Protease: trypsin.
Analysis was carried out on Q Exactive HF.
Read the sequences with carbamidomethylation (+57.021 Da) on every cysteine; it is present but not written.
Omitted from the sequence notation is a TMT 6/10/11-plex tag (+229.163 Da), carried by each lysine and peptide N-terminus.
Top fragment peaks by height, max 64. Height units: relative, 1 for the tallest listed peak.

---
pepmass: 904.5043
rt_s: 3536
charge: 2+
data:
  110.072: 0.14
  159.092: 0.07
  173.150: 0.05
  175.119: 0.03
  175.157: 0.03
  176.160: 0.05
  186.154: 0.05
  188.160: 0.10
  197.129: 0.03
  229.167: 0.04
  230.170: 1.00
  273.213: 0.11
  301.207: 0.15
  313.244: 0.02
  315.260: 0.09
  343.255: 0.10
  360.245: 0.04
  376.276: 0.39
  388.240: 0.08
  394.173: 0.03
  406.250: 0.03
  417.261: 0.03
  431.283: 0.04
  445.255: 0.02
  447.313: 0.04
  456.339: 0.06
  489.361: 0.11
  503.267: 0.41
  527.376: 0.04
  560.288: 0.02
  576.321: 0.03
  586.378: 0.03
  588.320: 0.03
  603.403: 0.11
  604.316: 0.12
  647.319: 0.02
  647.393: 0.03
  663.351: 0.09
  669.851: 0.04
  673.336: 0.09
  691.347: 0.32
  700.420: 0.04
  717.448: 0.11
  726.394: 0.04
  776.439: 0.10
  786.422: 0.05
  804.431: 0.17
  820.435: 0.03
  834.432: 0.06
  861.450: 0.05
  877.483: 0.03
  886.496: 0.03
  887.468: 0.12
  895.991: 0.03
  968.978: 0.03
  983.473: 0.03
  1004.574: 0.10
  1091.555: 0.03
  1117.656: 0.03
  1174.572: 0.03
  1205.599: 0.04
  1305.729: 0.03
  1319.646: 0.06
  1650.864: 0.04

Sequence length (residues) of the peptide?
Number of residues: 12.

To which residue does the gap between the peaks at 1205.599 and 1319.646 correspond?
The step is 114.047; asparagine (N) has residue mass 114.043 and matches it.

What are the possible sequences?
1) ASDTSITWNNLK | high, 99%

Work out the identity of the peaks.
m/z 376.276: y1
m/z 489.361: y2
m/z 603.403: y3
m/z 717.448: y4
m/z 1004.574: y6
m/z 1117.656: y7
m/z 1305.729: y9
m/z 301.207: b1
m/z 388.240: b2
m/z 503.267: b3
m/z 604.316: b4
m/z 691.347: b5
m/z 804.431: b6
m/z 1091.555: b8
m/z 1205.599: b9
m/z 1319.646: b10
m/z 586.378: y3-NH3
m/z 700.420: y4-NH3
m/z 886.496: y5-NH3
m/z 673.336: b5-H2O
m/z 786.422: b6-H2O
m/z 887.468: b7-H2O
m/z 273.213: a1
m/z 360.245: a2
m/z 576.321: a4
m/z 663.351: a5
m/z 776.439: a6
m/z 895.991: prec-NH3^2+
m/z 159.092: imm W
m/z 230.170: cleaved tag

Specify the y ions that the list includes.
y1, y2, y3, y4, y6, y7 and y9.

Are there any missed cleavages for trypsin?
No missed cleavages.

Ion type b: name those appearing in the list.
b1, b2, b3, b4, b5, b6, b8, b9 and b10.

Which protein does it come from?
Serotransferrin (Tf, Q921I1), residues 456 to 467 (not unique: other genes encoding it, 1).